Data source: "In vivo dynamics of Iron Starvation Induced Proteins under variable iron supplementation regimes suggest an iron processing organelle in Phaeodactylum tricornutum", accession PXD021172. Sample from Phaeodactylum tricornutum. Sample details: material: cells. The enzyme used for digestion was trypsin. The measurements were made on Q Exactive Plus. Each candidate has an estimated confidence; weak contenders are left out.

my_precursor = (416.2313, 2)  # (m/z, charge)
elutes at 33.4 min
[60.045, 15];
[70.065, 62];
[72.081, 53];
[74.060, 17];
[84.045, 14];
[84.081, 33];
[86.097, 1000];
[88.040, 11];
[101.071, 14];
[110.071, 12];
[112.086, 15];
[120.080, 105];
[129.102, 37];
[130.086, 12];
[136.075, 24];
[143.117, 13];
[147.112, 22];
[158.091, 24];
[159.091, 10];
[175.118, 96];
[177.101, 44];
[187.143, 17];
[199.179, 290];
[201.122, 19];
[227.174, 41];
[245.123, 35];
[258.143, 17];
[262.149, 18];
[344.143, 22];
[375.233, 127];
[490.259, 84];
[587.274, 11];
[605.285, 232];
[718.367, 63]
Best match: LLDDLSR - 99%
Modifications: none
Precursor mass error: -2.1 ppm
Matched intensity: 81%
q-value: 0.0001
Organism: Phaeodactylum tricornutum
Precursor neutral mass: 830.448 Da
Matched peaks:
86.097	imm L/I
199.179	a2
605.285	y5
375.233	y3
175.118	y1
490.259	y4
718.367	y6
227.174	b2
245.123	y2-NH3
158.091	y1-NH3
344.143	int(LDD)
201.122	int(LS)
262.149	y2
60.045	imm S
112.086	imm R-NH3
587.274	y5-H2O
88.040	imm D